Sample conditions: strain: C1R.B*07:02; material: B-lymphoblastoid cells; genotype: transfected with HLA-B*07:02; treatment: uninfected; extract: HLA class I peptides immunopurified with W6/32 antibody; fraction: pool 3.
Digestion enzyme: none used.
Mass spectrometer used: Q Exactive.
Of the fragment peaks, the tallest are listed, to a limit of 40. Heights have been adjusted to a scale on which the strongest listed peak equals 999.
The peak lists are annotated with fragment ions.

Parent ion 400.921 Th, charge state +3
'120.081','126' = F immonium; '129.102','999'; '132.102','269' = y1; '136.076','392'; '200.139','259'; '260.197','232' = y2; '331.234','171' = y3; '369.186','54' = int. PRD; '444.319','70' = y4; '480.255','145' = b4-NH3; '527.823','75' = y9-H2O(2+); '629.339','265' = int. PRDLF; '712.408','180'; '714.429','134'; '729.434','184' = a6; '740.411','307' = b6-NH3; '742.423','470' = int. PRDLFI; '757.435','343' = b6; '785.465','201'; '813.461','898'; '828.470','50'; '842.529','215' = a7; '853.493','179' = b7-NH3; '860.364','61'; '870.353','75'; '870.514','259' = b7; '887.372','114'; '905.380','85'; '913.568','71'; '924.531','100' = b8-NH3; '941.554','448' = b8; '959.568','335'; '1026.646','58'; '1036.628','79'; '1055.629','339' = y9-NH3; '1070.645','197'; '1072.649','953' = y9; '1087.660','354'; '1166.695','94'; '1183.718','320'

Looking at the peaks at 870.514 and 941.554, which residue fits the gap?
The step is 71.040; alanine (A) has residue mass 71.037 and matches it.

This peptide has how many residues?
Residues: 10.

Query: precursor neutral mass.
1199.741 Da, calculated as (m/z − 1.00728) × 3.

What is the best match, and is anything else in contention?
KPRDLFIAKL (0.99)

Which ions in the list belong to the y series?
y1, y2, y3, y4 and y9.

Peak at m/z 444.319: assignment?
The peak at m/z 444.319 is the ion y4, which here means the last 4 residues (IAKL), charge 1+.

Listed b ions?
b6, b7 and b8.

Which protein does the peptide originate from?
ATP-dependent RNA helicase DHX29 (DHX29, Q7Z478), residues 486 to 495.